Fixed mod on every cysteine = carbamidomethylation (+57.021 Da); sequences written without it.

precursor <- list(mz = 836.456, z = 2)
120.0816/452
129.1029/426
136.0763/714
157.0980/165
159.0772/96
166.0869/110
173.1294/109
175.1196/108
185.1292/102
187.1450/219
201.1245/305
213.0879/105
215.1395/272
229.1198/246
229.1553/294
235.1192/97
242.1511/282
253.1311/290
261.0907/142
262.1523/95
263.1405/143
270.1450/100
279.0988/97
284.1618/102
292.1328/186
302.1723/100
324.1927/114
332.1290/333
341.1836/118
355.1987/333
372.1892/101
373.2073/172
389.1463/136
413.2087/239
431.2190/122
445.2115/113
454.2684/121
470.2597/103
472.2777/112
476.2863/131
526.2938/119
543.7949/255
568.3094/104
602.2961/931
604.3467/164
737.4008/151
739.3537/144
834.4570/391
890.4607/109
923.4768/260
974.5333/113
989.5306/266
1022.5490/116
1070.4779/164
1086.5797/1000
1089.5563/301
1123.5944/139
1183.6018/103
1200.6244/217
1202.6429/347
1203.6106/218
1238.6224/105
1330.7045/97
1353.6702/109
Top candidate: Q[+0.9840]VLQLDEQIQTLSR (confidence 0.98)
Modifications: deamidation on Q1; Molecular formula: C71H122N20O26; Share of listed intensity explained: 16%; Bonds covered: 9 of 13; Neutral mass: 1670.897 Da; Stretches of unproven order: Q1-V2, E7-I9, T11-L12
Annotated peaks: 175.1196 y1, 262.1523 y2, 476.2863 y4, 604.3467 y5, 974.5333 y8, 1089.5563 y9, 1202.6429 y10, 1330.7045 y11, 229.1198 b2, 470.2597 b4, 324.1927 b3-H2O, 201.1245 a2

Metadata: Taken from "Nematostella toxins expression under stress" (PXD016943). Taxon: Nematostella vectensis. Protein digestion was performed with trypsin. Instrument: Q Exactive; fragmentation: HCD.